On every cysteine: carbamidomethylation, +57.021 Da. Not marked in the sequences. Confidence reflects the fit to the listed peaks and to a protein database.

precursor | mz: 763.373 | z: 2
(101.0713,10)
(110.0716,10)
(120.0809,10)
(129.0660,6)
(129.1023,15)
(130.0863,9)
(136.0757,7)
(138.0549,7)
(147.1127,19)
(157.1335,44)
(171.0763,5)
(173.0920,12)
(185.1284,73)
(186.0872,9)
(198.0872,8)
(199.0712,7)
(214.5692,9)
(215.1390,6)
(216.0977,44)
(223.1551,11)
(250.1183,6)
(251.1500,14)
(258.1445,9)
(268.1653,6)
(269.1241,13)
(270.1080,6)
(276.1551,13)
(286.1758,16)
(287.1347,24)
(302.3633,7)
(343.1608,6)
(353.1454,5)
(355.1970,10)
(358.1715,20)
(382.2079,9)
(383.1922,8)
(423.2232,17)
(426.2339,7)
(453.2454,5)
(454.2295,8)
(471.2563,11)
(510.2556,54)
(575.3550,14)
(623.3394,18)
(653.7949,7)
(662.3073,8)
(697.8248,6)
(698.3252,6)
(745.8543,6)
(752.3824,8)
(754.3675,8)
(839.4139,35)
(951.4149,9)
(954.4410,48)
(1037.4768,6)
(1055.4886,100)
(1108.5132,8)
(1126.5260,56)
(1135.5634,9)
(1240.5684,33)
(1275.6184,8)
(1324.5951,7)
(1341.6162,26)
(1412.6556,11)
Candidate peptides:
1. IATNATDSEISFEK - 99%
Chemical formula: C65H104N16O26; Calculated mass: 1524.7308 Da; Intensity explained: 81%; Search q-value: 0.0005
Peak assignments: Imm-F = 120.0809, y1-H2O = 129.1023, y1-NH3 = 130.0863, y1 = 147.1127, a2 = 157.1335, internal AT = 173.0920, b2 = 185.1284, internal NA = 186.0872, internal TN-H2O = 198.0872, internal TN = 216.0977, y2-H2O = 258.1445, b3-H2O = 268.1653, internal ATN-H2O = 269.1241, y2 = 276.1551, b3 = 286.1758, internal ATN = 287.1347, internal ATNA = 358.1715, b4-H2O = 382.2079, b4-NH3 = 383.1922, y3 = 423.2232, b5-H2O = 453.2454, b5-NH3 = 454.2295, b5 = 471.2563, y4 = 510.2556, y5 = 623.3394, y12-H2O²⁺ = 662.3073, y13-H2O²⁺ = 697.8248, y13-H2O²⁺ 13C = 698.3252, y6 = 752.3824, parent-H2O²⁺ = 754.3675, y7 = 839.4139, y8 = 954.4410, y9-H2O = 1037.4768, y9 = 1055.4886, y10-H2O = 1108.5132, y10 = 1126.5260, y11 = 1240.5684, y12-NH3 = 1324.5951, y12 = 1341.6162, y13 = 1412.6556

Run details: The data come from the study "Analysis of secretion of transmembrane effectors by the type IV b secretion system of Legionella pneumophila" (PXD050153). The specimen is from Legionella pneumophila. The digestion used trypsin. Mass spectrometer: Q Exactive. Fragmentation method: HCD.